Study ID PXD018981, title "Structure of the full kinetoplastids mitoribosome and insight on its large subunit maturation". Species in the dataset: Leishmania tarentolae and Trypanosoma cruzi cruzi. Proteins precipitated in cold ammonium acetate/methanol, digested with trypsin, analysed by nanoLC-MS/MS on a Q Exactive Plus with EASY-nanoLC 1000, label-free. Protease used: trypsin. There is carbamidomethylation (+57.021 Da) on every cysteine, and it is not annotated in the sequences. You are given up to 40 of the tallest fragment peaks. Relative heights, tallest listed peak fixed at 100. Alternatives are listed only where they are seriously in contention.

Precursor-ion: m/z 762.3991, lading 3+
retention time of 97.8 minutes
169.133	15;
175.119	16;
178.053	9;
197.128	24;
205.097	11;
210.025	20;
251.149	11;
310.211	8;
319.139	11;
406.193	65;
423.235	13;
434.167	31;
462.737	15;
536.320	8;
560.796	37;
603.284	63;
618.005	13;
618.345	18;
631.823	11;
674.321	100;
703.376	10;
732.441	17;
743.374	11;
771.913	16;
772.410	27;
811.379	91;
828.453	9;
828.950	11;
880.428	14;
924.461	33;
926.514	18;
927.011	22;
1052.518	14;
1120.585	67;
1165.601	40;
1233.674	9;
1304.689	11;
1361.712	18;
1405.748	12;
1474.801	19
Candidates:
1. FGNDPVLHTALPVIHAGQNER, probability 0.99
Modified residues: none
Elemental formula: C101H157N31O30
Calculated mass: 2284.1713 Da
Error: +1.8 ppm
Cleavages seen: 15 of 20
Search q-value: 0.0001
Order not shown by the fragments: F1-G2, P5-V6, G17-E20
Fragment matches: 674.32 y6 | 811.38 y7 | 1120.59 y10 | 406.19 y7(2+) | 603.28 y5 | 1165.60 b11 | 560.80 y10(2+) | 924.46 y8 | 434.17 b4 | 772.41 y14(2+) 13C | 197.13 internal PV | 927.01 y17(2+) 13C | 1474.80 b14 | 1361.71 b13 | 926.51 y17(2+) | 175.12 y1 | 771.91 y14(2+) | 462.74 y8(2+) | 169.13 internal PV-28 | 880.43 b8 | 1052.52 b10 | 423.24 internal LHTA | 1405.75 y13 | 1304.69 y12 | 205.10 b2 | 319.14 b3 | 743.37 b7 | 631.82 b12(2+) | 828.95 y15(2+) 13C | 251.15 internal LH | 703.38 y13(2+) | 1233.67 y11 | 828.45 y15(2+) | 310.21 internal PVL